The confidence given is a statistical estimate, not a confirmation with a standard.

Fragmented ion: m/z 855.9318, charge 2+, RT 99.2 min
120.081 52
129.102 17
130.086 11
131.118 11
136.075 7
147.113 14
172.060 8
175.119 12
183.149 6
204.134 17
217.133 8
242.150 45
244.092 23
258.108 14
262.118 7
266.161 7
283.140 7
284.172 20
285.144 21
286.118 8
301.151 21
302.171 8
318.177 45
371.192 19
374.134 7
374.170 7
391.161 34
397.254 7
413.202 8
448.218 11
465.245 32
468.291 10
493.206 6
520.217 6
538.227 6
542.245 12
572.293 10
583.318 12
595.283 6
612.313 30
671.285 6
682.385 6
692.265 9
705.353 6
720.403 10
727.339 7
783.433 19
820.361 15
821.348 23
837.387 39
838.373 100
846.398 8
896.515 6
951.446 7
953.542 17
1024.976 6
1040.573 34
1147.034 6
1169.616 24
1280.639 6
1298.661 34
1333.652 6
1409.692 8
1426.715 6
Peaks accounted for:
129.102  y1-H2O+
130.086  y1-NH3+
147.113  y1+
172.060  b1+
266.161  y2-H2O+
284.172  y2+
285.144  b2+
371.192  LQE internal
397.254  y3+
413.202  b3+
468.291  y4+
542.245  b4+
583.318  y5+
671.285  b5+
682.385  y6+
705.353  y13-NH3++
783.433  y7+
896.515  y8+
953.542  y9+
1040.573  y10+
1169.616  y11+
1280.639  y12-H2O+
1298.661  y12+
1409.692  b13-H2O+
1426.715  y13+
Best candidate: (ac)-ELQEESGLTVDALHK
Match confidence: high
Mods: acetylation on the N-terminus | Precursor error: +1.1 ppm | Cleavages seen: 14 of 14 | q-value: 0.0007 | Precursor neutral mass: 1709.849 Da | Residues the ladder does not order: none

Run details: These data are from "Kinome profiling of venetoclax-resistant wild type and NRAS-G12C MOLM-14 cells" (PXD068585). Taxonomy: Homo sapiens. The study asks how acute myeloid leukemia cells become resistant to venetoclax and gilteritinib, with RAS pathway stimulation as the suspected cause. Kinome profiling by multiplexed kinase inhibitor bead enrichment compared MOLM-14 cells with wild type or G12C-mutant NRAS, either treatment-naive or venetoclax resistant. The proteins had been digested by trypsin. Setup: Q Exactive HF, HCD.